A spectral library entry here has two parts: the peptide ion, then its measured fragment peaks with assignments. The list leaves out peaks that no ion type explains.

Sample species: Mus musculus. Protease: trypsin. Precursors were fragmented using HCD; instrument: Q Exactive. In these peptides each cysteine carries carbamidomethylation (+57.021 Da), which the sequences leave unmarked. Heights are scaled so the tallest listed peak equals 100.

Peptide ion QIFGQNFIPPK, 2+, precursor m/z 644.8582
101.071 5% a1;
120.081 37% immonium F;
129.103 8% y1-18;
130.086 3% y1-17;
147.113 8% y1;
214.155 35% a2;
224.140 5% b2-18;
226.155 4% y2-18;
234.124 5% int NF-28;
242.150 9% b2;
244.166 23% y2;
262.119 5% int NF;
323.209 4% y3-18;
333.157 5% int FGQ;
341.219 100% y3;
447.198 3% int FGQN;
635.852 5% precursor-18^2;
671.316 4% b6-17;
715.413 3% y6;
817.401 8% b7-18;
818.391 11% b7-17;
900.498 6% y8;
930.484 9% b8-18;
1047.565 10% y9
Probability: 99%

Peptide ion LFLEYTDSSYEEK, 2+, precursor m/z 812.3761
120.081 36% immonium F;
129.102 12% y1-18;
136.076 12% immonium Y;
147.113 10% y1;
215.139 12% int LE-28;
223.107 21% int SY-28;
233.165 79% a2;
243.134 22% int LE;
251.104 14% int SY;
261.160 100% b2;
276.156 9% y2;
374.246 20% b3;
390.202 12% int FLE;
406.199 11% int LEY;
742.330 14% y6;
803.364 7% precursor-18^2;
857.359 17% y7;
958.398 35% y8;
1121.461 54% y9;
1232.490 7% y10-18;
1250.510 37% y10;
1363.601 30% y11
Probability: 99%

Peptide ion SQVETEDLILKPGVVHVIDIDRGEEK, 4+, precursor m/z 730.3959
201.124 8% int VE-28;
216.098 100% b2;
229.119 9% int VE;
315.167 12% b3;
346.125 10% int TED;
353.218 6% int PGVV;
618.317 6% y5;
655.839 11% y11^2;
825.788 17% y22^3;
826.121 29% y22^3 13C;
831.945 48% y15^2;
846.437 9% y7;
868.802 27% y23^3;
895.994 18% y16^2;
896.493 24% y16^2 13C;
901.826 54% y24^3;
952.535 26% y17^2;
961.460 10% y8;
1009.077 12% y18^2;
1074.541 26% y9;
1123.137 6% y20^2;
1173.610 13% y10;
1310.673 7% y11;
1662.887 6% y15
Probability: 99%